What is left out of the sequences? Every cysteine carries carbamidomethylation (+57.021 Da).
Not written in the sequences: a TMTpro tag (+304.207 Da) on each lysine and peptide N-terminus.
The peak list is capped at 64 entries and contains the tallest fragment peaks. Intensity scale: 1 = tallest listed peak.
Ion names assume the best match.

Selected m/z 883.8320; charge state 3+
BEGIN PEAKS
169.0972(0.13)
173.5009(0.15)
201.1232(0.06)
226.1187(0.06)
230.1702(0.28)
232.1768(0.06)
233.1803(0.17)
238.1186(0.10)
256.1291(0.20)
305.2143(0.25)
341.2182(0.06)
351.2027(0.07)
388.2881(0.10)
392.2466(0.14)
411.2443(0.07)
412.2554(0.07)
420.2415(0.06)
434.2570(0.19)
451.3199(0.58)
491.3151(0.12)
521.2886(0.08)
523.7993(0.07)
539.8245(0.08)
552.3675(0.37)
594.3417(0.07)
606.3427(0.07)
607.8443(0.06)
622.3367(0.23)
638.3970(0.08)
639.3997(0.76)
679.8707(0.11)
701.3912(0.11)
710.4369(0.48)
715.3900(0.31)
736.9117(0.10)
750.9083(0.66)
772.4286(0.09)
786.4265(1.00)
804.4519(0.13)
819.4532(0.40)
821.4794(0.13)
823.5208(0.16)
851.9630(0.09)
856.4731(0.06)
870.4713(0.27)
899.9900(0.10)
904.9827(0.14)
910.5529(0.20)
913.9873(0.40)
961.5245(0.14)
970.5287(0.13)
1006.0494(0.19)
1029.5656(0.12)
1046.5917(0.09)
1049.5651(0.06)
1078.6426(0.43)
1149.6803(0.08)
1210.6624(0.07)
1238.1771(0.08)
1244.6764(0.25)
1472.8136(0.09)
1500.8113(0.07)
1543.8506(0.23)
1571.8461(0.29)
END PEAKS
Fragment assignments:
* 451.32 = y1
* 552.37 = y2
* 639.40 = y3
* 710.44 = y4
* 823.52 = y5
* 910.55 = y6
* 1078.64 = y8
* 539.82 = y8(2+)
* 1149.68 = y9
* 392.25 = b1
* 491.32 = b2
* 821.48 = b5
* 411.24 = b5(2+)
* 1046.59 = b7
* 523.80 = b7(2+)
* 607.84 = b9(2+)
* 679.87 = b11(2+)
* 715.39 = b12(2+)
* 1500.81 = b13
* 750.91 = b13(2+)
* 1571.85 = b14
* 786.43 = b14(2+)
* 870.47 = b16(2+)
* 913.99 = b17(2+)
* 970.53 = b18(2+)
* 1006.05 = b19(2+)
* 1049.57 = b20(2+)
* 804.45 = b5-NH3
* 1029.57 = b7-NH3
* 904.98 = b17-H2O(2+)
* 961.52 = b18-H2O(2+)
* 1472.81 = a13
* 1543.85 = a14
* 169.10 = PA internal
* 201.12 = SL internal
* 226.12 = PQ internal
* 238.12 = PAS-H2O internal
* 256.13 = PAS internal
* 305.21 = whole tag
Rank 1: SVSSRPQPAGSAAAPASLASTK
Probability: 0.99
Elemental formula: C101[13C]14H195N29[15N]4O37
Calculated mass: 2648.4743 Da
Bonds covered: 15 of 21
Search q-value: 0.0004
Protein: Synergin gamma (Synrg, Q9JKC9)
Residues: 736-757
Order taken from the database: S3-R5, P6-Q7, P8-A9, G10-S11, P15-A16

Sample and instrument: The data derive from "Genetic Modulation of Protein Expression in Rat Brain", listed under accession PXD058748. Material from Rattus norvegicus was analysed. Experimental condition: material: whole brain. Proteolysis was carried out with trypsin. Peptides were fragmented with HCD and the spectra were recorded on Orbitrap Fusion.